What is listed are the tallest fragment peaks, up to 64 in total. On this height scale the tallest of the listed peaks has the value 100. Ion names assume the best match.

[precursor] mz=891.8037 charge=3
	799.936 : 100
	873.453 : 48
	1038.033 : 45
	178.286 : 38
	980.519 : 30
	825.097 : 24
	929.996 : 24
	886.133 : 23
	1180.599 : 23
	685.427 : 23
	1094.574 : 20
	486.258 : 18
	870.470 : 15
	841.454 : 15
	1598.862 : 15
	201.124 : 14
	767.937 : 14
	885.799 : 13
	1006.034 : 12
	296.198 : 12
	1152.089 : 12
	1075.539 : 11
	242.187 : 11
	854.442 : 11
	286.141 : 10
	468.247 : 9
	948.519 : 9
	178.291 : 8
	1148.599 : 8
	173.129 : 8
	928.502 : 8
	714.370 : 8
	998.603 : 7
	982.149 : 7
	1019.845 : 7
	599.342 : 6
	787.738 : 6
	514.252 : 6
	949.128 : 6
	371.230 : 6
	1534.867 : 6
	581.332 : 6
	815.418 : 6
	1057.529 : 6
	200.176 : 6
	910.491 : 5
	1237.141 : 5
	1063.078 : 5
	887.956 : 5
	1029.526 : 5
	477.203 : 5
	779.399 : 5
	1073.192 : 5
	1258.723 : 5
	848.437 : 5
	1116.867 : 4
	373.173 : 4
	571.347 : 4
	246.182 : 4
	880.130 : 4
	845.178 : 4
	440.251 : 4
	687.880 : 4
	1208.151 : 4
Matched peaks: 246.182 -> y2, 685.427 -> y7, 998.603 -> y10, 1258.723 -> y12, 1598.862 -> y15, 799.936 -> y15^2+, 873.453 -> y16^2+, 929.996 -> y17^2+, 980.519 -> y18^2+, 1038.033 -> y19^2+, 1094.574 -> y20^2+, 1152.089 -> y21^2+, 1180.599 -> y22^2+, 1237.141 -> y23^2+, 825.097 -> y23^3+, 201.124 -> b2, 371.230 -> b4, 486.258 -> b5, 599.342 -> b6, 714.370 -> b7, 815.418 -> b8, 928.502 -> b9, 1075.539 -> b10, 571.347 -> y6-NH3, 1534.867 -> y15-CH4SO, 767.937 -> y15-CH4SO^2+, 841.454 -> y16-CH4SO^2+, 948.519 -> y18-CH4SO^2+, 1006.034 -> y19-CH4SO^2+, 1029.526 -> y19-NH3^2+, 1148.599 -> y22-CH4SO^2+, 296.198 -> b3-H2O, 468.247 -> b5-H2O, 581.332 -> b6-H2O, 910.491 -> b9-H2O, 1057.529 -> b10-H2O, 173.129 -> a2, 870.470 -> precursor-CH4SO^3+, 885.799 -> precursor-H2O^3+, 886.133 -> precursor-NH3^3+, 286.141 -> int. LGD, 373.173 -> int. SLGD, 440.251 -> int. PISAA, 477.203 -> int. DTLM[+15.9949]
Ranking:
#1 LSLGDLDTLM[+15.9949]PQDM[+15.9949]INAKPISAAVK - 0.99
Chemical formula: C115H197N29O39S2
Monoisotopic mass: 2672.3765 Da
Mass error: +4.8 ppm
Explained intensity: 81%
Cleavages seen: 13 of 24
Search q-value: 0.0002
Protein's organism: Escherichia coli
Observed mass: 2672.389 Da

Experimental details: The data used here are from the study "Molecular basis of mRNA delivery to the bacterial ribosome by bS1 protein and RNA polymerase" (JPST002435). Species sampled: Escherichia coli. Recorded for this sample: fraction: peptide SEC fraction 6. Peptides were generated by digestion with trypsin. Spectra from Orbitrap Fusion Lumos, fragmentation method HCD.